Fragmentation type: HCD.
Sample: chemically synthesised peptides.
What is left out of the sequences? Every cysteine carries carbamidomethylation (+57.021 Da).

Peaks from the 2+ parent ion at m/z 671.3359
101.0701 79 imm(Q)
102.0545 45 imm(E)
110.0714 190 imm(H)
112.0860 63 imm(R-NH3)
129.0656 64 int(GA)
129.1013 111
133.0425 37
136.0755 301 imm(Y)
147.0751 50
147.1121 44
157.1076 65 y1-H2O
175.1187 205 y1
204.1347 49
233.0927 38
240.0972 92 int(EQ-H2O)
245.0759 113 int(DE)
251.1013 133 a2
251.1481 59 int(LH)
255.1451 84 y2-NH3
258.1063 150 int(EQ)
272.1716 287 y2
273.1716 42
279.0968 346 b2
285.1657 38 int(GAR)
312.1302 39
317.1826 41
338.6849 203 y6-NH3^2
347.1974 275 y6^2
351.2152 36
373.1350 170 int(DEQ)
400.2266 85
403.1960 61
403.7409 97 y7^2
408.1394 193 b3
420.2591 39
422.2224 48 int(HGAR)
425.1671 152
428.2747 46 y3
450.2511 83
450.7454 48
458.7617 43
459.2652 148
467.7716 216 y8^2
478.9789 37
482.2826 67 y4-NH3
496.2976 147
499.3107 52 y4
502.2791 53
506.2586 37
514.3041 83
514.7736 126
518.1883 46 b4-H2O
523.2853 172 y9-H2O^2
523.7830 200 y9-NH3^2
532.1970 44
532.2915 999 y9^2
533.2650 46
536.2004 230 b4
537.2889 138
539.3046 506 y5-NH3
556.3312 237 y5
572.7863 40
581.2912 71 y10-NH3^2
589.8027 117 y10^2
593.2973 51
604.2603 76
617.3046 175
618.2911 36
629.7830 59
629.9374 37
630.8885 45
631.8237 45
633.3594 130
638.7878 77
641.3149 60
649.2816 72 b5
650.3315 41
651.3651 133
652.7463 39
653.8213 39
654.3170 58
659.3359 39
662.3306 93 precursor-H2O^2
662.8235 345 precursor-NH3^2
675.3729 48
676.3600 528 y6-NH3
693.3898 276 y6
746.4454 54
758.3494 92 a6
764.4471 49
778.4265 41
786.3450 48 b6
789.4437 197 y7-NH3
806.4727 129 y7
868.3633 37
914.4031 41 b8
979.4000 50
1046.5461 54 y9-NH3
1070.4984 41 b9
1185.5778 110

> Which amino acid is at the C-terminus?
R (arginine).

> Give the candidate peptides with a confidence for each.
YDEQLHGARPR
Confidence in the match: 99%

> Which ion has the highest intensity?
m/z 532.2915, ion y9^2, the last 9 residues (EQLHGARPR), charge 2+.

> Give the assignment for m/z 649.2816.
m/z 649.2816 is b5: the first 5 residues (YDEQL), charge 1+.